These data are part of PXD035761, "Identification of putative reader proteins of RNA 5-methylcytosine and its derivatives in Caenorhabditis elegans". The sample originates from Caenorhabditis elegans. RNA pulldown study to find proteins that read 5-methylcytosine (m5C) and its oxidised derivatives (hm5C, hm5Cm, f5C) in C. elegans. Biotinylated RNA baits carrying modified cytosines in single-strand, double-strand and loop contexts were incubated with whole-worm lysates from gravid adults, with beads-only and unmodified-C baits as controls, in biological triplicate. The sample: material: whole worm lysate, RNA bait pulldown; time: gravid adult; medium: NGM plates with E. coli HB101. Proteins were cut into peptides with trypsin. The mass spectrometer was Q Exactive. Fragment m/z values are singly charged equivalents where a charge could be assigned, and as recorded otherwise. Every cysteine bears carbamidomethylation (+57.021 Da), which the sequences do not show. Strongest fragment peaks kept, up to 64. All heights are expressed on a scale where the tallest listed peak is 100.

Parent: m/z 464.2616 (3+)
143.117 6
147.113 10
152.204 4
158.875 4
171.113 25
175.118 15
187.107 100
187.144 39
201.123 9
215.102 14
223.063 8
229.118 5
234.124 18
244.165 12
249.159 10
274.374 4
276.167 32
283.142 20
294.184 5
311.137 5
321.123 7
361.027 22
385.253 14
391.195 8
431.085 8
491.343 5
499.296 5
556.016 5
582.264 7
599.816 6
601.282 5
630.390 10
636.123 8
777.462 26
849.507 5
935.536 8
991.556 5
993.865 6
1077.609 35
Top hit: DVVAASAFVERVK, 99%
Mods: none
Chemical formula: C62H103N17O19
Precursor mass error: +1.0 ppm
Bonds covered: 6 of 12
From protein: Heat shock protein 90 (hsp-90, Q18688)
Position in protein: 470-482
Species: Caenorhabditis elegans
Stretches of unproven order: D1-V2, S6-A7, V9-V12
Peak labels: y1 (147.113), a2 (187.107), b2 (215.102), y3-NH3 (385.253), y5 (630.390), y6 (777.462), y8 (935.536), y10 (1077.609)